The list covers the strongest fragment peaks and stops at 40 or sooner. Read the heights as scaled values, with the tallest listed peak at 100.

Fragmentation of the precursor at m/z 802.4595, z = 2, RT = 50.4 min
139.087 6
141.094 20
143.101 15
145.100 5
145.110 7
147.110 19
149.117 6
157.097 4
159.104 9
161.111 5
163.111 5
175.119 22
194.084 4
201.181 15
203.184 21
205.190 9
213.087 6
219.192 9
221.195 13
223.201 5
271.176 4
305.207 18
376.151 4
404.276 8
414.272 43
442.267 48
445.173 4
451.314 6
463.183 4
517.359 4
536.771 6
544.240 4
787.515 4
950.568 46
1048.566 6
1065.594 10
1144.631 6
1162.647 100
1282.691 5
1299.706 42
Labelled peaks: 1162.647 y10 | 442.267 b1 | 950.568 y8 | 414.272 a1 | 175.119 y1 | 1065.594 y9 | 1048.566 y9-NH3 | 1144.631 y10-H2O | 536.771 b7-H2O++ | 213.087 internal PD | 376.151 internal PDY | 463.183 internal PDYS | 271.176 y2-NH3
Candidate sequences: {"[iTRAQ8plex]-HPDYSVSLLLR": "99%"}
Formula: C66[13C]7H118N19[15N]O20 | Calculated monoisotopic mass: 1602.9036 Da | Error: +0.5 ppm | Share of listed intensity explained: 53% | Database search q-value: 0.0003

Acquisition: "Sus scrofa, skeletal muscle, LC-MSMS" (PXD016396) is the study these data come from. This sample is of Sus scrofa domesticus origin. The sample: run type: fraction series; strain: Duroc x Landrace x Large White crossbred; material: longissimus dorsi skeletal muscle; multiplexed diets: control (1.31% lysine), lysine deficiency (0.83% lysine), lysine rescue, pooled reference; fraction: 8. Proteins were subjected to digestion with trypsin. Measured on Orbitrap Fusion (HCD).